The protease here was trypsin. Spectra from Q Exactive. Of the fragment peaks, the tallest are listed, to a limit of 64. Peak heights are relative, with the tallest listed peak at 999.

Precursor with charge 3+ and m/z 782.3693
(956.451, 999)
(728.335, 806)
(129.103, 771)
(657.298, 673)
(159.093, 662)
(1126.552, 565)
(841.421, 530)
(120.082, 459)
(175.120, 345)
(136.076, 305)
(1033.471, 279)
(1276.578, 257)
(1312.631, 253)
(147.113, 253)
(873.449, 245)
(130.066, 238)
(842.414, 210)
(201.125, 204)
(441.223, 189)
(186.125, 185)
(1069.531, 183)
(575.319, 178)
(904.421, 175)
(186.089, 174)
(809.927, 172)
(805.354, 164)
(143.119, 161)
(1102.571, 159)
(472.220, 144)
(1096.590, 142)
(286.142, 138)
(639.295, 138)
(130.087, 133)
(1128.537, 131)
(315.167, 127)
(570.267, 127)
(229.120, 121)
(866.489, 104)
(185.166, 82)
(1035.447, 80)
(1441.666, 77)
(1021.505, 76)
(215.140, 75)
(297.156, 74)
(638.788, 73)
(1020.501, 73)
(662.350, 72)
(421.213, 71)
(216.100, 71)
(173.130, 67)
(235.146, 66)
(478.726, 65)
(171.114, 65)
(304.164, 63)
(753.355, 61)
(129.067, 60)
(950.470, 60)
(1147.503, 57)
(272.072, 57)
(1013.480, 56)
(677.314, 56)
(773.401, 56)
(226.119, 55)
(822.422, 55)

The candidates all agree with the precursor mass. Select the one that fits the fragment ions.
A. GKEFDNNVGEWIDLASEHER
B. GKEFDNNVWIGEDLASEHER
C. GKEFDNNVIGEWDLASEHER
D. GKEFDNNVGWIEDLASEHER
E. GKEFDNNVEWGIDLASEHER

Select E (GKEFDNNVEWGIDLASEHER). b and y ions that find a matching peak: 18 for A, 15 for B, 15 for C, 16 for D and 21 for E.

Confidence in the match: 0.99
Peaks accounted for:
120.082 → F immonium
143.119 → int(GI-28)
159.093 → W immonium
171.114 → int(GI)
175.120 → y1
186.125 → b2
201.125 → int(VE-28)
229.120 → int(VE)
286.142 → int(GID)
297.156 → b3-18
304.164 → y2
315.167 → b3
421.213 → y7(2+)
441.223 → y3
472.220 → int(VEWG)
478.726 → y8(2+)
570.267 → y4
638.788 → b11(2+)
639.295 → y5-18
657.298 → y5
728.335 → y6
805.354 → b7
841.421 → y7
904.421 → b8
956.451 → y8
1033.471 → b9
1069.531 → y9
1126.552 → y10
1276.578 → b11
1312.631 → y11
1441.666 → y12